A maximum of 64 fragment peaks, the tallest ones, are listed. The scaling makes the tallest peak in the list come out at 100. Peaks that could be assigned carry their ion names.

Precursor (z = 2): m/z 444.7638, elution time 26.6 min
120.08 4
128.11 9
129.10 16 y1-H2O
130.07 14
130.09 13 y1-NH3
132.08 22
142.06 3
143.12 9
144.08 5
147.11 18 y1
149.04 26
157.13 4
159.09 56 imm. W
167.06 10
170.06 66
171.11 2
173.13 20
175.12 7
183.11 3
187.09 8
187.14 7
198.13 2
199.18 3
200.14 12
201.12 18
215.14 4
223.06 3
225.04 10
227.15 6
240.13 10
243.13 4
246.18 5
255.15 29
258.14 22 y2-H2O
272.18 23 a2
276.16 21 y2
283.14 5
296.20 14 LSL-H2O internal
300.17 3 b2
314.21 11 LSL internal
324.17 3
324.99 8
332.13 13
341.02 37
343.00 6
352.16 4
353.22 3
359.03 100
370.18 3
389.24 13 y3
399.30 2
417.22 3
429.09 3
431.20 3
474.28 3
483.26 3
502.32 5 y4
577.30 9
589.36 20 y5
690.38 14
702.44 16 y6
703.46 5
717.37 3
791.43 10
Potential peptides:
#1 WLSLIEK 0.99
Modified residues: none; Molecular formula: C43H69N9O11; Precursor mass error: +1.6 ppm; Intensity explained: 31%; Bond coverage: 6 of 6; Measured neutral mass: 887.513 Da

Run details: Sample species: Mus musculus. Conditions of this sample: strain: E14 embryonic stem cells; material: cells; treatment: bait: 3HA-Ssrp1; extract: anti-HA immunoprecipitation. Proteolytic enzyme: trypsin. Which instrument and fragmentation? Q Exactive and HCD.